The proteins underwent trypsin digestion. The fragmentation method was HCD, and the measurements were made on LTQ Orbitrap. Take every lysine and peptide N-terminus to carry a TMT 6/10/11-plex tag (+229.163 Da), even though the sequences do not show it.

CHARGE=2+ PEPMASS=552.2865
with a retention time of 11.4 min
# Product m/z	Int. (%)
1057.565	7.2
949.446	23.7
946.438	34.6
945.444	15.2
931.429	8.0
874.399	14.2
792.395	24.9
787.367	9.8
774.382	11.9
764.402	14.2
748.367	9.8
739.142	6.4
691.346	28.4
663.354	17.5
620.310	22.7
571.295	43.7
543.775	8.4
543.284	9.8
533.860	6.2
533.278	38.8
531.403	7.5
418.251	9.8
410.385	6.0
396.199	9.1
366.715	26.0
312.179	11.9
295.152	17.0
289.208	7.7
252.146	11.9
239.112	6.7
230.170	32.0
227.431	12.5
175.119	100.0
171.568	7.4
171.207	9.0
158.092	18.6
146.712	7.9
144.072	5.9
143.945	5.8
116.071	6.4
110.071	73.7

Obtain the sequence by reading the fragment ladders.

Converting the precursor at m/z 552.2865 (2+) to neutral mass gives 1102.558 Da.

Series: y; read from: C-terminus; start: water plus a proton (19.018):
y1 175.119: +156.101 = R
y2 312.179: +137.060 = H
y 571.295: +259.116 = a gap that could be C + R, or M + Q
y 787.367: +216.072 = a gap that could be D + T, or E + S
The last y ion falls 316.20 short of MH+, which corresponds to S with the terminal +229.16

The b ions, taken from the N-terminus, build up from a proton (1.007):
b2 418.251: +417.244 = a gap that could be G + M, or S + T, after taking off the terminal +229.16
b3 533.278: +115.027 = D
b4 620.310: +87.032 = S
b5 691.346: +71.036 = A
b6 792.395: +101.049 = T
Spacing between the final b ion and MH+ minus water: 293.16 = a gap that could be H + R

Between the cleavages of b 418.251 and y 787.367, by the precursor mass: 101.04 = T

Sequence matched: STDSATHR (theoretical mass 1102.557 Da).

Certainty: near certain
Interpreted peaks: [(110.071, "Imm-H"), (158.092, "y1-NH3"), (175.119, "y1"), (230.170, "whole tag"), (239.112, "int(TH)"), (289.208, "a1"), (295.152, "y2-NH3"), (312.179, "y2"), (396.199, "y3-NH3"), (418.251, "b2"), (533.278, "b3"), (543.284, "p-H2O(2+)"), (543.775, "p-NH3(2+)"), (571.295, "y5"), (620.310, "b4"), (663.354, "a5"), (691.346, "b5"), (764.402, "a6"), (774.382, "b6-H2O"), (787.367, "y7"), (792.395, "b6")]